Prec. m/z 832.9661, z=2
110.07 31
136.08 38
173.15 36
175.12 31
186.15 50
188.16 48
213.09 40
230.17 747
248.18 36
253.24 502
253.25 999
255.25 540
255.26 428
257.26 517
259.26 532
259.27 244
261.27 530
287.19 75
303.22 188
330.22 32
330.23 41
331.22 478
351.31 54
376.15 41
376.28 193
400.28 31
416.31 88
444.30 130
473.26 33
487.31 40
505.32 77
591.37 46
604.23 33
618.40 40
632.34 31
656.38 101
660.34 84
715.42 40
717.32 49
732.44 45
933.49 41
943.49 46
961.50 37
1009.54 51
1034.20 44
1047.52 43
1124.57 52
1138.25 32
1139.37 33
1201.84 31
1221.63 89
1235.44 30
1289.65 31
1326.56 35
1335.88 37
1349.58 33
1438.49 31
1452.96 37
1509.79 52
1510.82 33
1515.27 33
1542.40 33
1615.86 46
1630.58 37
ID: [TMT6plex]-TIPDYNNIEK[TMT6plex]
Confidence: 0.99
Mods: a TMT 6/10/11-plex tag on the N-terminus and a TMT 6/10/11-plex tag on K10
Molecular formula: C69[13C]8H123N15[15N]2O23
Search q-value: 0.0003
Measured neutral mass: 1663.918 Da
Order taken from the database: Y5-N6
Fragment annotation:
| m/z | ion |
|---|---|
| 136.08 | immonium Y |
| 230.17 | intact tag |
| 303.22 | a1 |
| 331.22 | b1 |
| 376.15 | PDY internal |
| 376.28 | y1 |
| 416.31 | a2 |
| 444.30 | b2 |
| 487.31 | y2-H2O |
| 505.32 | y2 |
| 604.23 | PDYNN internal |
| 618.40 | y3 |
| 656.38 | b4 |
| 715.42 | y4-NH3 |
| 717.32 | PDYNNI internal |
| 732.44 | y4 |
| 933.49 | b6 |
| 1009.54 | y6 |
| 1047.52 | b7 |
| 1124.57 | y7 |
| 1221.63 | y8 |
| 1289.65 | b9 |

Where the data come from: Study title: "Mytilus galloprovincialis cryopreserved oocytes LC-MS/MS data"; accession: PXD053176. Organism: Mytilus galloprovincialis. Proteolytic enzyme: trypsin. Instrument for these spectra: LTQ Orbitrap Elite.